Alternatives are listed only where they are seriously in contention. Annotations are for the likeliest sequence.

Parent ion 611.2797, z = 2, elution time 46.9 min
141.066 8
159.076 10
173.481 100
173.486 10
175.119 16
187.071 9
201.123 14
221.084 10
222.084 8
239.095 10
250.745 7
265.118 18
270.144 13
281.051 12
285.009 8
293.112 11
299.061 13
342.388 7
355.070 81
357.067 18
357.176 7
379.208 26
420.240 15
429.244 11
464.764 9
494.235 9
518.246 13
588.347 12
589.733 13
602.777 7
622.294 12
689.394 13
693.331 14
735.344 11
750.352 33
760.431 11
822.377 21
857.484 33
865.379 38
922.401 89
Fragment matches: 175.119 = y1; 379.208 = y3; 494.235 = y4; 622.294 = y5; 693.331 = y6; 750.352 = y7; 865.379 = y8; 922.401 = y9; 518.246 = y10²⁺; 187.071 = b2; 357.176 = b4; 159.076 = a2
Top candidate: ADLGN[Deamidated]GAQDGFR
Estimated probability: 0.99
Other possibilities: n/a
Monoisotopic mass: 1220.5422 Da; Share of listed intensity explained: 35%; Organism: Chlamydomonas reinhardtii

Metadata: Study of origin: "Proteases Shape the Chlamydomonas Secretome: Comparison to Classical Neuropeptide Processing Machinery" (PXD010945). The sample comes from Chlamydomonas reinhardtii. Sample details: material: soluble secretome of mating gametes; extract: SDS-PAGE gel slice, tryptic digest. The digestion used trypsin. The instrument was Orbitrap Fusion, and the fragmentation method was HCD.